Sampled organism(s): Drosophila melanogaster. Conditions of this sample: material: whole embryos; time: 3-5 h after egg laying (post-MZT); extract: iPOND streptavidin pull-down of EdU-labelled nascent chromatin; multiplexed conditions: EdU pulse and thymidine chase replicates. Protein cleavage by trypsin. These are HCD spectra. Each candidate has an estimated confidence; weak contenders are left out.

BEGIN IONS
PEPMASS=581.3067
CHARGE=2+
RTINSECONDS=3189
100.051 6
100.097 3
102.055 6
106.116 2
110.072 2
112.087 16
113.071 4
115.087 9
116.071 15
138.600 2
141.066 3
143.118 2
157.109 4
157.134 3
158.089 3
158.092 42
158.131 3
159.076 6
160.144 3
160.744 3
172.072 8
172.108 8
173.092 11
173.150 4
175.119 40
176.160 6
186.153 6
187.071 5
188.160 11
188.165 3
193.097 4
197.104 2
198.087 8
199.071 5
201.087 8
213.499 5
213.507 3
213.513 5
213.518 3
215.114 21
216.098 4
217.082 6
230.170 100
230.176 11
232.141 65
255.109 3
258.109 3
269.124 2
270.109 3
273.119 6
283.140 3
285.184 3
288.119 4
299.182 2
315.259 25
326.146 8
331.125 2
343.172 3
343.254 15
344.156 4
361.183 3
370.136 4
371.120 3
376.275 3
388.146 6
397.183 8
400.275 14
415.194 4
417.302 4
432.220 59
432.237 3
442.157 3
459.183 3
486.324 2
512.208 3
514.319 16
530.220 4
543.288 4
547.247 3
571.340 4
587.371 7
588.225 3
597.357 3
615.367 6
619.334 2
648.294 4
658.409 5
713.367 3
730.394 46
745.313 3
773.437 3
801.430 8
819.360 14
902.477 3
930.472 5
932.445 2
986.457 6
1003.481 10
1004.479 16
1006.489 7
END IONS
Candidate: [TMT6plex]-IGNTDAEGR
Est. probability: 0.99
Not ruled out: none
Calculated mass: 1160.5989 Da
Error: -0.0 ppm
Backbone bonds with an ion: 8 of 8
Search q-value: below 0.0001
Source protein: Dipeptidase B, isoform A (Dip-B, Q9VFQ9)
Position in protein: 335-343
Protein's organism: Drosophila melanogaster
Neutral mass: 1160.599 Da
Peak labels: immonium E (102.055), immonium R-NH3 (112.087), y1-H2O (157.109), y1-NH3 (158.092), internal DA-CO (159.076), internal GN (172.072), internal AE-CO (173.092), y1 (175.119), internal DA (187.071), internal NT-H2O (198.087), internal TD-H2O (199.071), internal AE (201.087), y2-NH3 (215.114), internal NT (216.098), internal TD (217.082), intact tag (230.170), y2 (232.141), internal GNT-H2O (255.109), internal AEG (258.109), internal TDA-H2O (270.109), internal GNT (273.119), internal TDA (288.119), a1 (315.259), internal NTD (331.125), y3-H2O (343.172), b1 (343.254), y3-NH3 (344.156), y3 (361.183), internal GNTD (388.146), b2 (400.275), y4-NH3 (415.194), y4 (432.220), a3 (486.324), b3 (514.319), y5-NH3 (530.220), y5 (547.247), a4 (587.371), b4-H2O (597.357), b4 (615.367), y6 (648.294), b5-NH3 (713.367), b5 (730.394), y7-NH3 (745.313), a6 (773.437), b6 (801.430), y8 (819.360), a7 (902.477), b7 (930.472)